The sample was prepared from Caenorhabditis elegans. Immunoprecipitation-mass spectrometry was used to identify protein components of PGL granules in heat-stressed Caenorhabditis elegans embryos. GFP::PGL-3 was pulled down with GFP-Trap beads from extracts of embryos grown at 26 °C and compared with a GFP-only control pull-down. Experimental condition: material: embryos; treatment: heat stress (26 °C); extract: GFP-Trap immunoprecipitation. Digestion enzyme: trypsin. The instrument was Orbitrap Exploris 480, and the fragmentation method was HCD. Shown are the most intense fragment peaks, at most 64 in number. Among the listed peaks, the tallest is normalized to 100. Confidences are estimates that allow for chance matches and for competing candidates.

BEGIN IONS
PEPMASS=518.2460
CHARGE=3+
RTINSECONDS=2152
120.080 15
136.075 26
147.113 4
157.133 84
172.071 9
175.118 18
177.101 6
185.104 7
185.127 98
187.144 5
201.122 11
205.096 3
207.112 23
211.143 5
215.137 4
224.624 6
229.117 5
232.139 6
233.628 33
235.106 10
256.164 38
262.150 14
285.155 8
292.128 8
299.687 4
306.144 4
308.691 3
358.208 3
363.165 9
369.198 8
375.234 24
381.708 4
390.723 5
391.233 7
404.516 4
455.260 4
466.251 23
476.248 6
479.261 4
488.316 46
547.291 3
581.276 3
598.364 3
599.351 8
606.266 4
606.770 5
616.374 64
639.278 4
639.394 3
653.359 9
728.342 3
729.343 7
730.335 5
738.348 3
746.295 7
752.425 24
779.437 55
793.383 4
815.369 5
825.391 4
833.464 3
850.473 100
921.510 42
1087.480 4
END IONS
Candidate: DLIHC[Carbamidomethyl]VSFDPHGR (confidence 0.90)
Modified residues: carbamidomethylation on C5
Theoretical neutral mass: 1551.7252 Da
Matched intensity: 17%
Backbone bonds with an ion: 11 of 12
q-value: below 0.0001
Source protein: Nucleoporin SEH1 (npp-18, O45933)
Residues: 18-30
Taxon: Caenorhabditis elegans
Observed mass: 1551.716 Da
Peaks accounted for: {"175.118": "y1+", "232.139": "y2+", "369.198": "y3+", "185.104": "y3++", "466.251": "y4+", "233.628": "y4++", "581.276": "y5+", "728.342": "y6+", "815.369": "y7+", "606.266": "y10++", "404.516": "y10+++", "229.117": "b2+", "479.261": "b4+", "639.278": "b5+", "738.348": "b6+", "825.391": "b7+", "1087.480": "b9+", "201.122": "a2+", "120.080": "Imm-F", "606.770": "y10++ isotope"}